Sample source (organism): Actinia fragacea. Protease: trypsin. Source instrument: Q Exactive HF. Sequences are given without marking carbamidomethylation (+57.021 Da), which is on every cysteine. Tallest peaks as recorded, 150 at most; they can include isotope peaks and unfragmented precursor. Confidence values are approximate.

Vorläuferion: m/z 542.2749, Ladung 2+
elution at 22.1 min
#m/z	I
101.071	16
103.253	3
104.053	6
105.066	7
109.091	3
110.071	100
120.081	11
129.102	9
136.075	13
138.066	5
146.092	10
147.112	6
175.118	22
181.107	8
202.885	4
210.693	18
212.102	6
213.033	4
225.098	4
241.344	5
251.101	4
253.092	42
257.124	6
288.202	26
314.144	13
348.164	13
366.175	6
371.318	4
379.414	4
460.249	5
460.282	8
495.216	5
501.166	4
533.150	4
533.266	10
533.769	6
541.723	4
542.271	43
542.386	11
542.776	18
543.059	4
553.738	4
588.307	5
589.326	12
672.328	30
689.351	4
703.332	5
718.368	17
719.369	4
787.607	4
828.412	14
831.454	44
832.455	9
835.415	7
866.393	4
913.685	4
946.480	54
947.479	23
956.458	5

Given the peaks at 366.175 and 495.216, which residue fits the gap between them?
Between the peaks lies a gap of 129.041, matching glutamate (E), for which the residue mass is 129.043.

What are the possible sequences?
HDLEETLAR
How sure: 99%
Runners-up: none

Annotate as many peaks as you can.
y1 175.118 | y4 460.282 | y5 589.326 | y6 718.368 | y7 831.454 | y8 946.480 | b2 253.092 | b3 366.175 | b4 495.216 | b3-18 348.164 | a2 225.098 | precursor-18^2 533.266 | precursor^2 542.271 | Imm-H 110.071 | precursor-18^2+i 533.769 | precursor^2+i 542.776 | y6+i 719.369 | y7+i 832.455 | y8+i 947.479

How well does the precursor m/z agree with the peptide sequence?
The mass error is -0.4 ppm, as the calculated m/z is 542.2751.

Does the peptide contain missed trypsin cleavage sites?
No site was missed.

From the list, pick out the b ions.
b2, b3 and b4.